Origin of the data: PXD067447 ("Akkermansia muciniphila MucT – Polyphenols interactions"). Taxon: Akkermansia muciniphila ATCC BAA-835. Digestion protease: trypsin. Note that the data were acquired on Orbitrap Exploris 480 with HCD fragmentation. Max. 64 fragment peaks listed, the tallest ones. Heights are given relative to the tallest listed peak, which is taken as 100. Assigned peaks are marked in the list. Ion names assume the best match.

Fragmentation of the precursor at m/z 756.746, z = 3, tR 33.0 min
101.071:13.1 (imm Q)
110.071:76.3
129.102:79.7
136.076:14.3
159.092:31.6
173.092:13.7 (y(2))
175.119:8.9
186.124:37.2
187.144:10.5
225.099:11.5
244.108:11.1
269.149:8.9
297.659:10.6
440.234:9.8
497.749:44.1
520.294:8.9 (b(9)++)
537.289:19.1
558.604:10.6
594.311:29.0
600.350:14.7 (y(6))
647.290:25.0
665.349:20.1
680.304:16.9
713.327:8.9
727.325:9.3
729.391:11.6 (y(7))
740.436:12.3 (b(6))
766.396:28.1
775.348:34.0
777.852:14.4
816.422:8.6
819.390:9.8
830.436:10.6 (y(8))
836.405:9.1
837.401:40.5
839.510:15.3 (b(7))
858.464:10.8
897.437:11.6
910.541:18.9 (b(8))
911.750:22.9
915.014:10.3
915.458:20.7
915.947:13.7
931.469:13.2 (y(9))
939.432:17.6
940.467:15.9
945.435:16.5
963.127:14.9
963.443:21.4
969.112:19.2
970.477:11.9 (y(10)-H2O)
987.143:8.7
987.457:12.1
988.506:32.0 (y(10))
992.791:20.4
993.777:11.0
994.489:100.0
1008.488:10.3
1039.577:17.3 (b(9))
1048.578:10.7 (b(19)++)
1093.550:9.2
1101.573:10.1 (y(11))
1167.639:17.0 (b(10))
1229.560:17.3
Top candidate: LIRELDVAEQLGTTEGTLRPG (confidence 0.99)
Mods: none
Molecular formula: C97H166N28O34
Calculated mass: 2267.2121 Da
Matched intensity: 18%
Cleavages seen: 11 of 20
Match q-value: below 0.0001
From protein: Peptidase U32 (Amuc_0917, B2UQL4)
Protein positions: 815-835
Protein's organism: Akkermansia muciniphila
Observed mass: 2267.216 Da
Order not shown by the fragments: L1-D6, G16-R19, P20-G21